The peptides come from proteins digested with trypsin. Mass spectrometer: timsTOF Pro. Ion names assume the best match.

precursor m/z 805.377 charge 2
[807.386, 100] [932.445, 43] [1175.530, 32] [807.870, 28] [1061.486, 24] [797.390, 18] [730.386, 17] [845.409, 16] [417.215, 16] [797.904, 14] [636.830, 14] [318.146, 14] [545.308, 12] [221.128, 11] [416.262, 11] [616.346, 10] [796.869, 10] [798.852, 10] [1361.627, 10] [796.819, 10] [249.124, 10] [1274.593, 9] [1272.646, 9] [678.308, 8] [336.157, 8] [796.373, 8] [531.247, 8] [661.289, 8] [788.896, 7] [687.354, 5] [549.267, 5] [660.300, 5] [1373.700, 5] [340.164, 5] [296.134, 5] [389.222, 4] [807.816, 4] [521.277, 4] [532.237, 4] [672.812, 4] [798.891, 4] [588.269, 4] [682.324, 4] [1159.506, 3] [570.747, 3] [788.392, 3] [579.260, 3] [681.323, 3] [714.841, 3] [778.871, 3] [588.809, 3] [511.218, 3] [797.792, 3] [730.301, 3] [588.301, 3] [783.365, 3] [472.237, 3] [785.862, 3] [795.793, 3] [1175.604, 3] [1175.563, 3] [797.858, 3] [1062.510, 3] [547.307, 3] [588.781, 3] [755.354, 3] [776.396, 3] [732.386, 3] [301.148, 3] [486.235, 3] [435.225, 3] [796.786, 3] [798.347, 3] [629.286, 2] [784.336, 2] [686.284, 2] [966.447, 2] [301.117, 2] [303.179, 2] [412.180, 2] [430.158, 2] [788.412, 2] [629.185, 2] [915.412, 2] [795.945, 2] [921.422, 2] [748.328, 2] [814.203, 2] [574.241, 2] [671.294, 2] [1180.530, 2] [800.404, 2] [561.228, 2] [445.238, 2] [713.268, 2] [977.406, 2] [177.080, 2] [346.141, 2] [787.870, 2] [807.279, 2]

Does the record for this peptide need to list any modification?
No, none to report.

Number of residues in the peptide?
14 amino acid residues.

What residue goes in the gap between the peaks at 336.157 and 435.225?
Gap of 99.068 observed, consistent with residue mass 99.068 for valine (V).

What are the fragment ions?
a2 221.128
b2 249.124
int(DNA) 301.117
y2 303.179
b3-H2O 318.146
b3 336.157
y3 416.262
b4-H2O 417.215
int(DNAE) 430.158
b4 435.225
y9²⁺ 531.247
b5-NH3 532.237
y4 545.308
b5 549.267
y10-H2O²⁺ 579.260
y10²⁺ 588.269
y5 616.346
y11-NH3²⁺ 629.286
b6-H2O 660.300
b6-NH3 661.289
y12-NH3²⁺ 672.812
b6 678.308
y12²⁺ 681.323
y6 730.386
precursor-H2O²⁺ 796.373
precursor-NH3²⁺ 796.869
y7 845.409
y8-NH3 915.412
y8 932.445
y9 1061.486
y10 1175.530
y11 1274.593
y12 1361.627

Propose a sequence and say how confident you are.
TFSVNESDNAELQR
Conf.: high
Could also be: none in contention

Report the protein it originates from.
Epidermal growth factor receptor substrate 15-like 1 (JYZ213_LOCUS12735, A0A814CI14, Adineta steineri), residues 355 to 368 (shared; other genes: 4).

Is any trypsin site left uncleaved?
Zero missed sites.

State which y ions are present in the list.
y2, y3, y4, y5, y6, y7, y8, y9, y10, y11 and y12.

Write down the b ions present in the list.
b2, b3, b4, b5 and b6.